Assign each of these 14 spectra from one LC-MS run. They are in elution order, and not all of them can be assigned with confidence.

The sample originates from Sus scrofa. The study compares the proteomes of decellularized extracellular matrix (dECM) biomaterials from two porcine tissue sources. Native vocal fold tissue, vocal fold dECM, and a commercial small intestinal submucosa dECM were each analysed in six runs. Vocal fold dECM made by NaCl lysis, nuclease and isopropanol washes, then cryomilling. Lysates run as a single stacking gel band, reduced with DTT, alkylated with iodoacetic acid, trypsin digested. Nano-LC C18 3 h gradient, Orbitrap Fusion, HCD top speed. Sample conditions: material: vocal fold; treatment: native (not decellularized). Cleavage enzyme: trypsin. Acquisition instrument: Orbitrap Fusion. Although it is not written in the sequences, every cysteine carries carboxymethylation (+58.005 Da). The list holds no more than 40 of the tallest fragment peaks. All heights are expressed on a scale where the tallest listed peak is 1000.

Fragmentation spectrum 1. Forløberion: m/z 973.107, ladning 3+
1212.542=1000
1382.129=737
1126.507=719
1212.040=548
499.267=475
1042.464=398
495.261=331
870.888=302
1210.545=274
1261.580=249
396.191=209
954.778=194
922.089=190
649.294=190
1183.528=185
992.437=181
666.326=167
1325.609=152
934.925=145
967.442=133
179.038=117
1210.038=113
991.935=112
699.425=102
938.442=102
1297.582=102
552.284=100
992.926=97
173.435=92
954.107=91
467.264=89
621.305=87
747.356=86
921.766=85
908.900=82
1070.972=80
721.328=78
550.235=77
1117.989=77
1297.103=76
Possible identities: no confident match

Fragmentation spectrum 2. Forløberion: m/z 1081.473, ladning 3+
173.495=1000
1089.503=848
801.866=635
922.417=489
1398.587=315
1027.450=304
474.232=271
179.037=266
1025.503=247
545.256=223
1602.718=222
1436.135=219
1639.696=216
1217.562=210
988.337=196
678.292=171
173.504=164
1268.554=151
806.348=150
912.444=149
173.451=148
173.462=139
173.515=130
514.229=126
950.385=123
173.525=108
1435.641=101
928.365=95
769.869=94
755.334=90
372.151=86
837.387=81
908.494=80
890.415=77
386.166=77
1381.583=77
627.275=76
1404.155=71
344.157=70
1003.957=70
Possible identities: unknown

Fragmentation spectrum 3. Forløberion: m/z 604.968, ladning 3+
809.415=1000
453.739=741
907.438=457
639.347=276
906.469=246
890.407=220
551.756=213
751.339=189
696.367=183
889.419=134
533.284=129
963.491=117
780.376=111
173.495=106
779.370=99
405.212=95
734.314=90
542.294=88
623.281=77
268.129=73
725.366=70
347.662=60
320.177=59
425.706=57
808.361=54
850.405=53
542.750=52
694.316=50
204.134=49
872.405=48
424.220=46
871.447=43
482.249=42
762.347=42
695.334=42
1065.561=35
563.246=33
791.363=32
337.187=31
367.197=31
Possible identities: no reliable match

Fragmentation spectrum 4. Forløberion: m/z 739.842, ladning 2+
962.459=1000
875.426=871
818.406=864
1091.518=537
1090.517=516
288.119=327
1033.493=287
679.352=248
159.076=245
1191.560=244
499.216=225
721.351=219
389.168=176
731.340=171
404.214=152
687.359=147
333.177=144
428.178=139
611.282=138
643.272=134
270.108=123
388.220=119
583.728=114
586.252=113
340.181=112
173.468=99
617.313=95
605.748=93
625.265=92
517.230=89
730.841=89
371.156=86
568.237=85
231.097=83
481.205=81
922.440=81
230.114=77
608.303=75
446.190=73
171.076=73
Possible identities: unassigned

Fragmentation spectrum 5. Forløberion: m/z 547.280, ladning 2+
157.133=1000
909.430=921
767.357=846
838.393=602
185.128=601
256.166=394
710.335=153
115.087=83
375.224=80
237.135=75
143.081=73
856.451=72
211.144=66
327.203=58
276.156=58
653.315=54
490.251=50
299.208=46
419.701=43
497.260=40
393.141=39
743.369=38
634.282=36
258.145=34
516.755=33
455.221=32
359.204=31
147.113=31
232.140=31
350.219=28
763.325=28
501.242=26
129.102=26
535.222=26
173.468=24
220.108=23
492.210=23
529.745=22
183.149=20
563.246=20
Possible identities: unassigned

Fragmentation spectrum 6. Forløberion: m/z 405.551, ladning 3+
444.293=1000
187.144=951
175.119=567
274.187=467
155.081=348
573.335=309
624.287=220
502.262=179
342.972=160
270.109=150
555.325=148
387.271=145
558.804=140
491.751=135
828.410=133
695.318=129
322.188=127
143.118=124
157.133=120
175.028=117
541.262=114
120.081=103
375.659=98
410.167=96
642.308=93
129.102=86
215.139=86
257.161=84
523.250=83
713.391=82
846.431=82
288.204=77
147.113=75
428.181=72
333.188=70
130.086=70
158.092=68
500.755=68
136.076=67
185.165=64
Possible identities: no confident match

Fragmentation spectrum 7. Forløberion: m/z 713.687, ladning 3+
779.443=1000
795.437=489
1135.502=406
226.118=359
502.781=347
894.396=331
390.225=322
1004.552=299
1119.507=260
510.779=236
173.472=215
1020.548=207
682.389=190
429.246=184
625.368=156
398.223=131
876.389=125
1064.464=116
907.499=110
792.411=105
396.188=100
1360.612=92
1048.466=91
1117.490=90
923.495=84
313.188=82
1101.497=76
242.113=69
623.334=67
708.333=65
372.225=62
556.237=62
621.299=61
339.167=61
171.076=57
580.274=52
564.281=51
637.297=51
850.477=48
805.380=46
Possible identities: unassigned

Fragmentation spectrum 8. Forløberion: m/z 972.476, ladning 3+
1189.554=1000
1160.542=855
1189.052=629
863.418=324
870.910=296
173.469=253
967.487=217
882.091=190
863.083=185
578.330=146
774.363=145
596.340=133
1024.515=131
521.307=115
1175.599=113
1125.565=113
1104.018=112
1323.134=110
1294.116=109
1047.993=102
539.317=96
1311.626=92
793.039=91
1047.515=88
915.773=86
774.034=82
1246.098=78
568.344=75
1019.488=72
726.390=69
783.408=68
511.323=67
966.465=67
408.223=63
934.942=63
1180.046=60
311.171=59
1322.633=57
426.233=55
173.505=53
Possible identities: unidentified

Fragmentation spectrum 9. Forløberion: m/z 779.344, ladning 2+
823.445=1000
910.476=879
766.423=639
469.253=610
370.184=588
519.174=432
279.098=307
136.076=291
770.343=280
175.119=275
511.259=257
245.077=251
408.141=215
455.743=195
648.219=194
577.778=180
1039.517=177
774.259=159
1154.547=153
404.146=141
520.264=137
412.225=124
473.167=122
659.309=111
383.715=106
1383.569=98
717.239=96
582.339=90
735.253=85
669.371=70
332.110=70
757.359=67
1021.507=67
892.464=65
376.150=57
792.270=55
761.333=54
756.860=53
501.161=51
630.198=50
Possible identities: unknown

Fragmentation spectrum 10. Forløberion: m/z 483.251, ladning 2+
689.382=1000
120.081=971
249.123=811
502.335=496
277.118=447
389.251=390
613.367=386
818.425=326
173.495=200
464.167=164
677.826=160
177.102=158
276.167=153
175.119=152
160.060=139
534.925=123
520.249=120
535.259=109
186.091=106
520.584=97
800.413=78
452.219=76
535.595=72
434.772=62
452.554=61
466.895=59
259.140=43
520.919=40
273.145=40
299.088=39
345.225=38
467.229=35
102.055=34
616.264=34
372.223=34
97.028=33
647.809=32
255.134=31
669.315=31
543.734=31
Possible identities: no confident match

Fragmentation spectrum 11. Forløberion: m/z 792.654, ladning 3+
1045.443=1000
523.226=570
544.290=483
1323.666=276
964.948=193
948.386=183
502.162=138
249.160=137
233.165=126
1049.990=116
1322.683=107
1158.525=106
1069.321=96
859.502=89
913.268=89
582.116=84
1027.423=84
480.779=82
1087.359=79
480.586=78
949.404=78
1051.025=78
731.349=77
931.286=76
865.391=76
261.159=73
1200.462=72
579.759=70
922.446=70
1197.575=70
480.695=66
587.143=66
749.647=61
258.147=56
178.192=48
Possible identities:
1. DSCGCYSVSSILPGCADPWNK (probable)
Modified residues: only the fixed ones
Chemical formula: C99H146N24O38S3
Explained intensity: 57%
Marked peaks:
261.16	y2
502.16	int PGCAD
523.23	y9^2
544.29	y4
579.76	y10^2
582.12	b5
913.27	b8-18
931.29	b8
948.39	y8
1027.42	y9-18
1045.44	y9
1158.53	y10

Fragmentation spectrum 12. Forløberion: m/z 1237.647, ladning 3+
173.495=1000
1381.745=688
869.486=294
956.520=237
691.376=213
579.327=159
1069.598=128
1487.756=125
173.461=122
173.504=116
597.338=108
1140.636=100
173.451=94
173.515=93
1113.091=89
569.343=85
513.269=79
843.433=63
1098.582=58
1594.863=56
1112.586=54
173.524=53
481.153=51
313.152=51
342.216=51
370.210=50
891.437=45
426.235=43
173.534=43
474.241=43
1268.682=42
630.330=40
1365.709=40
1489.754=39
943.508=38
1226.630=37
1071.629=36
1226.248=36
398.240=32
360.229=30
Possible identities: no reliable match

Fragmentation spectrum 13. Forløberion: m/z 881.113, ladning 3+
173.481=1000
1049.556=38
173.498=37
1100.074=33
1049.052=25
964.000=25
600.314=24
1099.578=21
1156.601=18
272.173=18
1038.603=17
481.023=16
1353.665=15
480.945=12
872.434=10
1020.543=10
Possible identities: unknown

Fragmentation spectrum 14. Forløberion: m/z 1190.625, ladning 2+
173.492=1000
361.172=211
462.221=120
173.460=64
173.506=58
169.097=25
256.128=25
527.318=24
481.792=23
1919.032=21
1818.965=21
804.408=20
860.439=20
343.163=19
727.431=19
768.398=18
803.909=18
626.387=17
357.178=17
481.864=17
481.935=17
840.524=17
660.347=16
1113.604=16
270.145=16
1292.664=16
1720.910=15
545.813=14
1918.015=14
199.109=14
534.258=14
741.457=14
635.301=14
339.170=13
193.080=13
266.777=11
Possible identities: unknown
A peptide near this m/z would explain some peaks: ALGYETASWSLIKDALVVTPASS, charge 2, m/z 1190.13; its peaks: y2 193.08, y4 361.17, y5 462.22, b5 534.26, b6 635.30, b17 1818.97